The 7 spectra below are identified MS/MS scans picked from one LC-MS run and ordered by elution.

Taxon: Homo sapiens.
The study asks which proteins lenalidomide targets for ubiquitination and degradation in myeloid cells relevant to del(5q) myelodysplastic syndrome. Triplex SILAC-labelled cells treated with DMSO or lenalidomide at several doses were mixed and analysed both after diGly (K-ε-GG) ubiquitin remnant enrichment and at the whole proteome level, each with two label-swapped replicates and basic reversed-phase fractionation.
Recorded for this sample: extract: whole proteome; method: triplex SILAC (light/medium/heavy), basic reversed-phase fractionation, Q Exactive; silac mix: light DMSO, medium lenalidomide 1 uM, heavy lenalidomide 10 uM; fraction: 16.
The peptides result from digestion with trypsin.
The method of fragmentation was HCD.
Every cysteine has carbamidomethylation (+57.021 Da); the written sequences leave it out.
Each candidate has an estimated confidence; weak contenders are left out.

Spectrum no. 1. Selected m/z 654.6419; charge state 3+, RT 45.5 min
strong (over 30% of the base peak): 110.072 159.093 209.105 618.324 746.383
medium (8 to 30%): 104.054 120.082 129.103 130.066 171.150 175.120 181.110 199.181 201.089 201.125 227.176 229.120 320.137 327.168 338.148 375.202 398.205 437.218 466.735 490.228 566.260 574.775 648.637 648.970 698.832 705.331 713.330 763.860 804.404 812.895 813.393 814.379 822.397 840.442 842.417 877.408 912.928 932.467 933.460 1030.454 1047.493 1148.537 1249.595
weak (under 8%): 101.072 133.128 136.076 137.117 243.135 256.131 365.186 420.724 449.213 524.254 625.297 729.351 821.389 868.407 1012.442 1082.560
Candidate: HAEVEFTTDWQKDAER (99%)
Modified residues: none; Source protein: CCA tRNA nucleotidyltransferase 1, mitochondrial (TRNT1, Q96Q11); Position in protein: 135-150; Species: Homo sapiens; Order taken from the database: A14-E15
Peaks accounted for: 175.120 = y1, 375.202 = y3, 490.228 = y4, 618.324 = y5, 746.383 = y6, 932.467 = y7, 466.735 = y7^2, 1047.493 = y8, 524.254 = y8^2, 1148.537 = y9, 574.775 = y9^2, 1249.595 = y10, 625.297 = y10^2, 698.832 = y11^2, 812.895 = y13^2, 877.408 = y14^2, 912.928 = y15^2, 209.105 = b2, 338.148 = b3, 437.218 = b4, 566.260 = b5, 713.330 = b6, 814.379 = b7, 1030.454 = b9, 729.351 = y6-NH3, 365.186 = y6-NH3^2, 868.407 = y14-H2O^2, 320.137 = b3-H2O, 449.213 = b8-H2O^2, 1012.442 = b9-H2O, 181.110 = a2, 648.637 = p-H2O^3, 648.970 = p-NH3^3, 201.089 = int AE, 201.125 = int EV-CO, 229.120 = int EV, 101.072 = immonium Q, 110.072 = immonium H, 120.082 = immonium F, 159.093 = immonium W, 813.393 = y13^2 13C

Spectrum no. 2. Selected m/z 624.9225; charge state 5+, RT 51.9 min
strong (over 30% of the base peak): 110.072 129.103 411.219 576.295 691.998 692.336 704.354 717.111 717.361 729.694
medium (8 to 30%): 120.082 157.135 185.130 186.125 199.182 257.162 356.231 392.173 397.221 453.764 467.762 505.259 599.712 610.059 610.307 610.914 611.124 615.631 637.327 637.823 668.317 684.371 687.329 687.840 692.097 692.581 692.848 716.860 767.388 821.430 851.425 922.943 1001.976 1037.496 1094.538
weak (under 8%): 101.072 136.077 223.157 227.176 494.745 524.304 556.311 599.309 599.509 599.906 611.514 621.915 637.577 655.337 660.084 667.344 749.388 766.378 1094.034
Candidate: AGKVEAQHILASAPTDRNLCHFQALGCR (99%)
Modified residues: only the fixed ones; Source protein: Pyrroline-5-carboxylate reductase 3 (PYCR3, Q53H96); Position in protein: 30-57; Species: Homo sapiens; Order taken from the database: A1-G2, E5-A6, S12-A13, P14-D16, R17-C20, G26-R28
Peaks accounted for: 392.173 = y3, 505.259 = y4, 576.295 = y5, 704.354 = y6, 851.425 = y7, 494.745 = y8^2, 766.378 = y12^2, 922.943 = y15^2, 615.631 = y15^3, 1001.976 = y17^2, 668.317 = y17^3, 1037.496 = y18^2, 691.998 = y18^3, 1094.034 = y19^2, 729.694 = y19^3, 767.388 = y20^3, 599.309 = y26^5, 257.162 = b3, 356.231 = b4, 556.311 = b6, 684.371 = b7, 821.430 = b8, 411.219 = b8^2, 467.762 = b9^2, 524.304 = b10^2, 687.329 = y6-NH3, 667.344 = b7-NH3, 101.072 = a2, 157.135 = int LA-CO, 185.130 = int LA, 186.125 = int GK, 199.182 = int IL-CO, 227.176 = int IL, 110.072 = immonium H, 120.082 = immonium F, 599.509 = y26^5 13C, 599.712 = y26^5 13C2, 692.336 = y18^3 13C, 1094.538 = y19^2 13C

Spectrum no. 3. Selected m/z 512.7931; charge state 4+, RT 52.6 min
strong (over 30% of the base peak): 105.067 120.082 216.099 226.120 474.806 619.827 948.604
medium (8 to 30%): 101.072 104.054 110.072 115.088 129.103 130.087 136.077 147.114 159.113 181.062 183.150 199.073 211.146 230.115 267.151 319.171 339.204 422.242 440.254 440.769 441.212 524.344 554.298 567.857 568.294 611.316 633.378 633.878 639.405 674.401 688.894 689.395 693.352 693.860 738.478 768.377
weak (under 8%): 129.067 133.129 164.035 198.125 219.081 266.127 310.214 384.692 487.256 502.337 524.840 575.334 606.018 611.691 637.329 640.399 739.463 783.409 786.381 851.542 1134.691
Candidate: SQPQLTQMSVPLVHQVKK (99%)
Modified residues: none; Source protein: Zinc finger protein 592 (ZNF592, Q92610); Position in protein: 529-546; Species: Homo sapiens; Order taken from the database: S1-Q2, P3-Q4, T6-Q7, P11-H14, Q15-K17
Peaks accounted for: 147.114 = y1, 502.337 = y4, 948.604 = y8, 474.806 = y8^2, 524.344 = y9^2, 567.857 = y10^2, 633.378 = y11^2, 611.691 = y16^3, 216.099 = b2, 441.212 = b4, 554.298 = b5, 783.409 = b7, 129.103 = y1-H2O, 130.087 = y1-NH3, 688.894 = y12-NH3^2, 199.073 = b2-NH3, 637.329 = b6-H2O, 183.150 = int PL-CO, 198.125 = int QP-CO, 211.146 = int PL, 219.081 = int MS, 226.120 = int QP, 230.115 = int TQ, 266.127 = int HQ, 310.214 = int VPL, 339.204 = int PQL, 440.254 = int PQLT, 575.334 = int PLVHQ, 674.401 = int PLVHQV, 101.072 = immonium Q, 104.054 = immonium M, 110.072 = immonium H, 633.878 = y11^2 13C, 689.395 = y12-NH3^2 13C

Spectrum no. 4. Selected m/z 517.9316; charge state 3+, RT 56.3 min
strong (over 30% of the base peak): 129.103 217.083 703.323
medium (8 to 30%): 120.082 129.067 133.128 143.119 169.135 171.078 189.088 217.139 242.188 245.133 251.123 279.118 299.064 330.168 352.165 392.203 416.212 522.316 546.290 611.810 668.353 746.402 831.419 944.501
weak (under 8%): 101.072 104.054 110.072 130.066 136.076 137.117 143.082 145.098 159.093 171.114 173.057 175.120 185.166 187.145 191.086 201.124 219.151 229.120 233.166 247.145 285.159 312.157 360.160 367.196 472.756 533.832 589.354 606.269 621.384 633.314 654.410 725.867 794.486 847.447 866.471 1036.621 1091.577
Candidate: TDLMFLKPCSPSR (99%)
Modified residues: only the fixed ones; Source protein: Protocadherin-10 (PCDH10, Q9P2E7); Position in protein: 832-844; Species: Homo sapiens; Order taken from the database: C9-S12
Peaks accounted for: 175.120 = y1, 606.269 = y5, 703.323 = y6, 352.165 = y6^2, 831.419 = y7, 416.212 = y7^2, 944.501 = y8, 472.756 = y8^2, 1091.577 = y9, 546.290 = y9^2, 611.810 = y10^2, 668.353 = y11^2, 725.867 = y12^2, 217.083 = b2, 330.168 = b3, 312.157 = b3-H2O, 189.088 = a2, 201.124 = int DL-CO, 217.139 = int LM-CO, 229.120 = int DL, 242.188 = int LK, 245.133 = int LM, 251.123 = int MF-CO, 279.118 = int MF, 360.160 = int DLM, 392.203 = int LMF, 104.054 = immonium M, 120.082 = immonium F

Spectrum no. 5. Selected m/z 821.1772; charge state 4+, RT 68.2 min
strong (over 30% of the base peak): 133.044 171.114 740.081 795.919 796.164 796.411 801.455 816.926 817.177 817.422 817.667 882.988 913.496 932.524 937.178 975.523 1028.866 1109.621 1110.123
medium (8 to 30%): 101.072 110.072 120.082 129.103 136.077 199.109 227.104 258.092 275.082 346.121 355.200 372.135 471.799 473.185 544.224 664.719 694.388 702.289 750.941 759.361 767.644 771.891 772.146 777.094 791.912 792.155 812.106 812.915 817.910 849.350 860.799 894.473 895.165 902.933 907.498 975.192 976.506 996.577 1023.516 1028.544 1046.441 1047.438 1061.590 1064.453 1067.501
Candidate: TPCNAGTFSQPEKVYTLSVSGDRLIVGTAGR (99%)
Modified residues: only the fixed ones; Source protein: Mitotic checkpoint protein BUB3 (BUB3, O43684); Position in protein: 127-157; Species: Homo sapiens; Order taken from the database: S9-Q10, P11-E12, S18-D22, R23-R31
Peaks accounted for: 471.799 = y9^2, 694.388 = y14^2, 750.941 = y15^2, 801.455 = y16^2, 882.988 = y17^2, 932.524 = y18^2, 996.577 = y19^2, 664.719 = y19^3, 1109.621 = y21^2, 740.081 = y21^3, 860.799 = y24^3, 894.473 = y25^3, 913.496 = y26^3, 937.178 = y27^3, 975.192 = y28^3, 1028.544 = y29^3, 795.919 = y30^4, 199.109 = b2, 473.185 = b4, 544.224 = b5, 702.289 = b7, 849.350 = b8, 1064.453 = b10, 759.361 = b14^2, 1046.441 = b10-H2O, 1047.438 = b10-NH3, 171.114 = a2, 816.926 = p-NH3^4, 227.104 = int PE, 258.092 = int PC, 275.082 = int CN, 346.121 = int CNA, 355.200 = int PEK, 372.135 = int PCN, 101.072 = immonium Q, 120.082 = immonium F, 133.044 = immonium C(cam), 136.077 = immonium Y, 796.164 = y30^4 13C, 796.411 = y30^4 13C2, 817.177 = p-NH3^4 13C, 817.422 = p-NH3^4 13C2, 817.667 = p-NH3^4 13C3, 975.523 = y28^3 13C, 1110.123 = y21^2 13C

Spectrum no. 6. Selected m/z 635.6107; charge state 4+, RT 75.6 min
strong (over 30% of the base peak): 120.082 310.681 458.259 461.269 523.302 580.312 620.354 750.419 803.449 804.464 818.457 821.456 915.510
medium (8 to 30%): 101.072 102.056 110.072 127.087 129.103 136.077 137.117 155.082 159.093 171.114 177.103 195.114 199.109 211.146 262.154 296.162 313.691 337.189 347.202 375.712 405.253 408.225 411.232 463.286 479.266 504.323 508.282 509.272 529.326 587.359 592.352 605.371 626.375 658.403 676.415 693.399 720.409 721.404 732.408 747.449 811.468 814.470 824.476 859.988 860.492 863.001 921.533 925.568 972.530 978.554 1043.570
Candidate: TPPAAAALGAPPPLVTAAGPPTPPGPPR (95%)
Modified residues: none; Source protein: Fibrosin-1-like protein (FBRSL1, Q9HCM7); Position in protein: 989-1016; Species: Homo sapiens; Order taken from the database: T1-P2, P12-A17, P24-R28
Peaks accounted for: 523.302 = y5, 262.154 = y5^2, 620.354 = y6, 310.681 = y6^2, 721.404 = y7, 818.457 = y8, 915.510 = y9, 458.259 = y9^2, 972.530 = y10, 1043.570 = y11, 811.468 = y17^2, 859.988 = y18^2, 199.109 = b2, 296.162 = b3, 509.272 = b6, 580.312 = b7, 693.399 = b8, 750.419 = b9, 821.456 = b10, 732.408 = b9-H2O, 803.449 = b10-H2O, 171.114 = a2, 127.087 = int GP-CO, 155.082 = int GP, 195.114 = int PP, 211.146 = int PL, 337.189 = int PPAA, 405.253 = int PPPL, 408.225 = int PPAAA, 479.266 = int PPAAAA, 504.323 = int PPPLV, 605.371 = int PPPLVT, 860.492 = y18^2 13C

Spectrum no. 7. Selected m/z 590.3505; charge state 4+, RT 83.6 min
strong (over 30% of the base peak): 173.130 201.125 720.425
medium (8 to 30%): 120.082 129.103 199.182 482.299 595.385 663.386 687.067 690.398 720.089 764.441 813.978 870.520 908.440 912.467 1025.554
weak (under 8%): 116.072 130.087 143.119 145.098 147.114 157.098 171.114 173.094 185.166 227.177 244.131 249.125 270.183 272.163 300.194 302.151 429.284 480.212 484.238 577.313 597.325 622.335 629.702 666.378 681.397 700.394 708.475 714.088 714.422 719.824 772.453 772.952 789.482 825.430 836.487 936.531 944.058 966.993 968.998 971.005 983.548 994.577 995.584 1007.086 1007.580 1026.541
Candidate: SLVATFIVKDLLMNDRLPGKK (99%)
Modified residues: none; Source protein: Sister chromatid cohesion protein PDS5 homolog B (PDS5B, Q9NTI5); Position in protein: 787-807; Species: Homo sapiens; Order taken from the database: S1-L2, D10-L17, P18-K20
Peaks accounted for: 147.114 = y1, 429.284 = y4, 700.394 = y12^2, 764.441 = y13^2, 813.978 = y14^2, 870.520 = y15^2, 944.058 = y16^2, 629.702 = y16^3, 994.577 = y17^2, 663.386 = y17^3, 687.067 = y18^3, 720.089 = y19^3, 201.125 = b2, 300.194 = b3, 129.103 = y1-H2O, 130.087 = y1-NH3, 714.422 = b7-H2O, 173.130 = a2, 143.119 = int VA-CO, 145.098 = int AT-CO, 171.114 = int VA, 173.094 = int AT, 199.182 = int LL-CO, 227.177 = int LL, 244.131 = int KD, 249.125 = int TF, 272.163 = int VAT, 120.082 = immonium F, 720.425 = y19^3 13C